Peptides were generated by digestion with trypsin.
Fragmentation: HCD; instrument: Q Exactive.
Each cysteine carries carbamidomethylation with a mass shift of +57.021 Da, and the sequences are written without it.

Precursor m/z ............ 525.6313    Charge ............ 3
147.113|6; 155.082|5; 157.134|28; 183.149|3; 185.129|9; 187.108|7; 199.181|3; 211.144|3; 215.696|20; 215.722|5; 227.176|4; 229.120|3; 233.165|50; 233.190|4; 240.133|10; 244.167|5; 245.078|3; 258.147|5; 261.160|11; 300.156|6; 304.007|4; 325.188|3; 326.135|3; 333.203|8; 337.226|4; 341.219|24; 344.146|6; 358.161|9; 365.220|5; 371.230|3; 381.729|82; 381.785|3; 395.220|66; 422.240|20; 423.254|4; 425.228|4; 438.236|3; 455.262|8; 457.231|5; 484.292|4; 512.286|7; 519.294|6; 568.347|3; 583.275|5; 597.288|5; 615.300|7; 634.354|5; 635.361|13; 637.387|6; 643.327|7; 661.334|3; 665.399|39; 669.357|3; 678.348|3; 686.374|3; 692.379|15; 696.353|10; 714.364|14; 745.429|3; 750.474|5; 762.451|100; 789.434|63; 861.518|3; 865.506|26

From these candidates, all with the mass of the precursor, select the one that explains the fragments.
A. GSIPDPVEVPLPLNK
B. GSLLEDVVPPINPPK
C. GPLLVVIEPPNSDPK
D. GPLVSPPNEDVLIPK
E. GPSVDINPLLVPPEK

B
The b and y ions that match come to 4 for A, 14 for B, 3 for C, 3 for D and 3 for E.

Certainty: 99%
Fragment ions:
  147.113 y(1)
  183.149 int PI-CO
  199.181 int LL-CO
  211.144 int PI
  227.176 int LL
  240.133 b(3)-H2O
  244.167 y(2)
  245.078 int ED
  258.147 b(3)
  325.188 int PIN
  326.135 int EDV-H2O
  333.203 y(6)++
  341.219 y(3)
  344.146 int EDV
  358.161 int LED
  371.230 b(4)
  381.729 y(7)++
  422.240 int PPIN
  438.236 y(4)-NH3
  455.262 y(4)
  457.231 int LEDV
  519.294 int PPINP
  568.347 y(5)
  597.288 b(6)-H2O
  615.300 b(6)
  665.399 y(6)
  686.374 a(7)
  696.353 b(7)-H2O
  714.364 b(7)
  745.429 y(7)-NH3
  762.451 y(7)
  861.518 y(8)
Another precursor seems to contribute: FLPGPLFMK, 2+, precursor 525.30. Ions: b(2) 261.160, b(5) 512.286, y(5) 635.361, y(6) 692.379, y(7) 789.434